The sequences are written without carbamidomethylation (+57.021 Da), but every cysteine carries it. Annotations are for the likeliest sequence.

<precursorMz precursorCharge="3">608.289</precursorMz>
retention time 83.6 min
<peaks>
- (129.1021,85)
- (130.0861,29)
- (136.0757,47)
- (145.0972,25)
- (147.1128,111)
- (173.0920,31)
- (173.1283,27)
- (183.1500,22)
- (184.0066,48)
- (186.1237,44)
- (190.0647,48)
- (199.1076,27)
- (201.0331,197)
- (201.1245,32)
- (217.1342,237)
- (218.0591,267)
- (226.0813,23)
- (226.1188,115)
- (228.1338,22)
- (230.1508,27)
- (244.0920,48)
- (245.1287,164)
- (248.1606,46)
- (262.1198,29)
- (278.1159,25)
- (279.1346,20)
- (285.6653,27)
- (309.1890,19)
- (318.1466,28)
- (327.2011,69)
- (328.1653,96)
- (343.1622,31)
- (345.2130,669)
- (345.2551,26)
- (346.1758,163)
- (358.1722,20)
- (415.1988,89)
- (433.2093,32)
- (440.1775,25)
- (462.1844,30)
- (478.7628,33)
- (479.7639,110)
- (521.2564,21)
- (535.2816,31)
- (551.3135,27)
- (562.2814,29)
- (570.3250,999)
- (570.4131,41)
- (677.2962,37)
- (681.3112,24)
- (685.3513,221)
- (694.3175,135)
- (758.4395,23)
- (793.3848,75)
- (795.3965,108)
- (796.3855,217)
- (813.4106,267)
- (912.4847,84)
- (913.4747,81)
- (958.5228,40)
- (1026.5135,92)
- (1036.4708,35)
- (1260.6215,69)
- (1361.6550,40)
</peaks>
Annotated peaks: 147.1128 y1, 248.1606 y2, 345.2130 y3, 570.3250 y5, 285.6653 y5 2+, 685.3513 y6, 813.4106 y7, 912.4847 y8, 1026.5135 y9, 1260.6215 y11, 218.0591 b2, 462.1844 b4, 129.1021 y1-H2O, 130.0861 y1-NH3, 230.1508 y2-H2O, 327.2011 y3-H2O, 228.1338 y4-H2O 2+, 795.3965 y7-H2O, 796.3855 y7-NH3, 190.0647 a2, 199.1076 int. PT, 217.1342 int. PF-CO, 226.1188 int. PQ, 244.0920 int. QD, 245.1287 int. PF, 262.1198 int. FN, 328.1653 int. PFT-H2O, 343.1622 int. VQD, 346.1758 int. PFT, 433.2093 int. PFTS, 694.3175 int. PFTSFN
Best candidate: GCPFTSFNVQDPQPTK
Match confidence: 99%
PTMs: only the fixed ones
Molecular formula: C80H119N21O26S
Explained intensity: 77%
Bonds covered: 11 of 15
Observed mass: 1821.845 Da
Order not fixed by the main ion series: G1-C2, P3-F4, S6-F7, P12-Q13

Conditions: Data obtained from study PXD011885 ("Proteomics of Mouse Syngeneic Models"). The sample is from Mus musculus. Ten commonly used mouse syngeneic tumor models were characterised by proteomics, alongside genomics and transcriptomics, to compare them with human tumors for immuno-oncology model selection. Cells grown in vitro and tumors grown in immunocompetent strain-matched mice were split into membrane-enriched and soluble fractions. These runs are membrane fractions, one per model. Sample details: strain: 4T1; tumor type: breast cancer; extract: membrane-enriched fraction. Enzyme: trypsin. Note that the data were acquired on Q Exactive with HCD fragmentation.